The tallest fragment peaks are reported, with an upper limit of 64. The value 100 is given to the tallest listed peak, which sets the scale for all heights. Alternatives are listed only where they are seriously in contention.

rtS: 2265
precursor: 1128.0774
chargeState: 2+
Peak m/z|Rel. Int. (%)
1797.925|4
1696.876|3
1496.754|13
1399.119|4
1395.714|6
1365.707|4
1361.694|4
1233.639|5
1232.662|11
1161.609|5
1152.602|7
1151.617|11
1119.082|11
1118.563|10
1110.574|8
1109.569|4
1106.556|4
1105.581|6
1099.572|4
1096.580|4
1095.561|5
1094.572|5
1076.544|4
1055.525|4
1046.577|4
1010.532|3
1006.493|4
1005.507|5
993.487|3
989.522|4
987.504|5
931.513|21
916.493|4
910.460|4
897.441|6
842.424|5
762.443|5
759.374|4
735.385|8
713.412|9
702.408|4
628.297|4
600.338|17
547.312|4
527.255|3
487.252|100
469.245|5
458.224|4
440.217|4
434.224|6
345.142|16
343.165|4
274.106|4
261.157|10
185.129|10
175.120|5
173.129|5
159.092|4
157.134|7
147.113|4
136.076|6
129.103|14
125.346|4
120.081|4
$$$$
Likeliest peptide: GSEAITSLTYADGYIIIPENK
Confidence: very high, 99%
Other candidates: nothing close
Mods: none
Calculated mass: 2254.1369 Da
Precursor mass error: +1.5 ppm
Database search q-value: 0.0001
Protein match: Molybdenum cofactor biosynthesis protein:MoeA N-terminal region, domain I and II:MoeA C-terminal, domain IV (MMP0545, Q6LZS8)
Location: 359-379
Protein's organism: Methanococcus maripaludis
Neutral mass: 2254.140 Da
Interpreted peaks: 487.252 is y(4) | 600.338 is y(5) | 345.142 is b(4) | 129.103 is y(1)-H2O | 1496.754 is y(13) | 1119.082 is parent-H2O++ | 1232.662 is y(11) | 185.129 is internal-AI | 261.157 is y(2) | 713.412 is y(6) | 157.134 is internal-AI-CO | 136.076 is imm(Y) | 1395.714 is y(12) | 1161.609 is y(10) | 1005.507 is b(10)-H2O | 842.424 is b(9)-H2O | 469.245 is y(4)-H2O | 1046.577 is y(9) | 628.297 is b(7)-H2O | 458.224 is b(5) | 274.106 is b(3) | 440.217 is b(5)-H2O | 759.374 is b(8) | 1797.925 is y(16) | 1099.572 is y(20)++ | 1076.544 is b(11)-H2O | 147.113 is y(1) | 1696.876 is y(15)

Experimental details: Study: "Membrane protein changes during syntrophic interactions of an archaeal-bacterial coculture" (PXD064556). Organisms in this study: Nitratidesulfovibrio vulgaris str. Hildenborough and Methanococcus maripaludis S2. Sample conditions: treatment: monoculture; material: whole cells; medium: CCMA medium, anaerobic, 37 °C; time: stationary phase. The protease used was trypsin. MS instrument: Orbitrap Exploris 480 | fragmentation: HCD.